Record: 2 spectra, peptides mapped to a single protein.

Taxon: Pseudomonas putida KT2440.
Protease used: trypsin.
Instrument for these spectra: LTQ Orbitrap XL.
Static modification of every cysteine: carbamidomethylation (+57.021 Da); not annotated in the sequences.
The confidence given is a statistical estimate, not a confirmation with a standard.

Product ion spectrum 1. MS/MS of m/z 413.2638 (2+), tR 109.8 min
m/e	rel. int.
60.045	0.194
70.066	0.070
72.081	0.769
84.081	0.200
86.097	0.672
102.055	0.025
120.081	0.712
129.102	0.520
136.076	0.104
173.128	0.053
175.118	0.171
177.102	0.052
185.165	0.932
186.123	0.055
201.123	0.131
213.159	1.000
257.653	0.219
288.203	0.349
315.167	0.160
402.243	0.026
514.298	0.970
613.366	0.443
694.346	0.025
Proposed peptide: VLVPEIR - probable, 90%
Annotation: 213.159 b2, 514.298 y4, 185.165 a2, 72.081 imm V, 86.097 imm L/I, 613.366 y5, 288.203 y2, 257.653 y4++, 175.118 y1, 70.066 imm P, 102.055 imm E

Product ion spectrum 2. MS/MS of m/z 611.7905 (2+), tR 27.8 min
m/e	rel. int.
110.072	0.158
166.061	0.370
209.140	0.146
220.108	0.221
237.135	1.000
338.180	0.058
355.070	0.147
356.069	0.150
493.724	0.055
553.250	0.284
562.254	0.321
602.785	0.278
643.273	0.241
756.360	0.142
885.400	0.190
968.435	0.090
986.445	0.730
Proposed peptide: VHTEIGHNCR - confident, 99%
Annotation: 237.135 b2, 986.445 y8, 562.254 y9++, 553.250 y9-H2O++, 602.785 precursor-H2O++, 643.273 y5, 885.400 y7, 110.072 imm H, 209.140 a2, 756.360 y6, 968.435 y8-H2O, 338.180 b3, 493.724 y8++

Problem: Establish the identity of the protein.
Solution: GTP pyrophosphokinase (relA, Q88MB8).

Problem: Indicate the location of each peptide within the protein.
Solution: VLVPEIR (292-298), VHTEIGHNCR (441-450).

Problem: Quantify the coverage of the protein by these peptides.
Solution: Together they cover 17 out of 746 residues (2%).